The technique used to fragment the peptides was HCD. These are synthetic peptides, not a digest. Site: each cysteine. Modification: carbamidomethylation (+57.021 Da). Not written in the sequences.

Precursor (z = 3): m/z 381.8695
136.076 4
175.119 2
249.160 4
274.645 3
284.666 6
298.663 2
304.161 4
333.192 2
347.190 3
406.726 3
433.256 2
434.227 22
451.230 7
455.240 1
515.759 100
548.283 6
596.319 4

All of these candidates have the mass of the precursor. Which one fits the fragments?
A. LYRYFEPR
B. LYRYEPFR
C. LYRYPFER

Answer: C

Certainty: firm
Peak labels:
136.076: imm. Y
175.119: y1
249.160: a2
274.645: y4(2+)
298.663: b4(2+)
304.161: y2
347.190: b5(2+)
433.256: b3
434.227: y6(2+)
451.230: y3
515.759: y7(2+)
548.283: y4
596.319: b4